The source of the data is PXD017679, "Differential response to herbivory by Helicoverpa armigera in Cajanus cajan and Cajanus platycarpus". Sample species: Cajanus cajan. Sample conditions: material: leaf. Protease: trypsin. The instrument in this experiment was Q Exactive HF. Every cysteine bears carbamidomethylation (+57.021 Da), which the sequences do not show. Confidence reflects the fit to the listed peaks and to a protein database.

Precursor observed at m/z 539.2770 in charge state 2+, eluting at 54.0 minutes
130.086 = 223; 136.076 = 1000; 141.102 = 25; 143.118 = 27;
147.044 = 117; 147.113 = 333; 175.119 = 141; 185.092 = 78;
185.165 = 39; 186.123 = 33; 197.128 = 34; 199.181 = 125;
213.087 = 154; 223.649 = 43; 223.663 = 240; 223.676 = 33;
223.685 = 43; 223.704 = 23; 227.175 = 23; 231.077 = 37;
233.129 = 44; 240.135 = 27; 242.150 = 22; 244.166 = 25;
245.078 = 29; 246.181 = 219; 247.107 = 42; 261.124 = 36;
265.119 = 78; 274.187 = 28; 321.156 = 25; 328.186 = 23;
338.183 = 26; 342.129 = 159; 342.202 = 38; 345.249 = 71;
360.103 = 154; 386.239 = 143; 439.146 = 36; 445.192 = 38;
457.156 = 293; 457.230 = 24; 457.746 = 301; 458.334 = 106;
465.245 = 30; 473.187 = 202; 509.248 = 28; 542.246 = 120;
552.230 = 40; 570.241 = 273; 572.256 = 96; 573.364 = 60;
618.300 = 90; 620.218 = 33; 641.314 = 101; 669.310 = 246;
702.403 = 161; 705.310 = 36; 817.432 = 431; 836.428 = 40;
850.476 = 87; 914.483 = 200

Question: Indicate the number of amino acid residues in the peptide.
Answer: Residue count: 9.

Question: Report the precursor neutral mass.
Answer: The neutral mass is 1076.539 Da, from (m/z − 1.00728) × 2.

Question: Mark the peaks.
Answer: 130.09 (y1-NH3); 136.08 (Imm-Y); 147.11 (y1); 185.09 (int PD-CO); 213.09 (int PD); 233.13 (a2); 245.08 (int DE); 246.18 (y2); 261.12 (b2); 328.19 (int DLV); 342.13 (int PDE); 345.25 (y3); 360.10 (int DED); 457.16 (int PDED); 457.23 (int EDLV); 457.75 (y8++); 458.33 (y4); 473.19 (int DEDL); 570.24 (int PDEDL); 573.36 (y5); 620.22 (b5); 669.31 (int PDEDLV); 702.40 (y6); 817.43 (y7); 914.48 (y8)

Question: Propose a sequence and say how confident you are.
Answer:
* YPDEDLVVK | 99%